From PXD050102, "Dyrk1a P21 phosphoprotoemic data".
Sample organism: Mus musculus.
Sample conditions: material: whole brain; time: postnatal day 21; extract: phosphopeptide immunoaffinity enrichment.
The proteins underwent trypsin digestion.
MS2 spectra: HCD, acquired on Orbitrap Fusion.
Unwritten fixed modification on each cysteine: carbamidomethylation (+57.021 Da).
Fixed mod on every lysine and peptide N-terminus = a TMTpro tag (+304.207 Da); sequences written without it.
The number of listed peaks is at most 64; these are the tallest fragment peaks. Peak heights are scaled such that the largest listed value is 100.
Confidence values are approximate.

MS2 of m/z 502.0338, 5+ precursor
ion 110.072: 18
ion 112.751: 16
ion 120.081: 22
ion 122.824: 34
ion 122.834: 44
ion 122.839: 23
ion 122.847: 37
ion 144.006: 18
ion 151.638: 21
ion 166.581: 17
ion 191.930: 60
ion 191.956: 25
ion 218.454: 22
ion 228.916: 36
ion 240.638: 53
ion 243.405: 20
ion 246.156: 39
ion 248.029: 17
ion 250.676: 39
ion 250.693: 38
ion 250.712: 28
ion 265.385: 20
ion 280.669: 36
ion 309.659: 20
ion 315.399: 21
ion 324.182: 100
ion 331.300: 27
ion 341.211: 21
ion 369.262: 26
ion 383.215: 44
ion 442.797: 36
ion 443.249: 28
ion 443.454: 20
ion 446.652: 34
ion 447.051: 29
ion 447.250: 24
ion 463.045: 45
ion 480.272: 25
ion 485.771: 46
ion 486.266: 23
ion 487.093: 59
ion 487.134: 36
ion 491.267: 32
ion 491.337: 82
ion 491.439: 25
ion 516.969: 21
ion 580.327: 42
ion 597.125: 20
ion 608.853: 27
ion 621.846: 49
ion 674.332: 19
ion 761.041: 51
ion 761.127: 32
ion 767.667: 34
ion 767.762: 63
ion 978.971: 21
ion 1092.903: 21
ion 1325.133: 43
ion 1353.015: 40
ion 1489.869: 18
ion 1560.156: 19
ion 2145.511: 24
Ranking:
* KFCDT(+79.97)PRVS(+79.97)S(+79.97)PHAR	98%
Mods: phosphorylation on T5, phosphorylation on S9 and phosphorylation on S10 | Mass error: +1.5 ppm | Share of listed intensity explained: 17% | Organism: Mus musculus
Matched peaks: immonium H 110.07; immonium F 120.08; y4(2+) 240.64; y2 246.16; b1(2+) 369.26; y3 383.22; b2(2+) 442.80; y4 480.27; b4(2+) 580.33; b5-H3PO4(2+) 621.85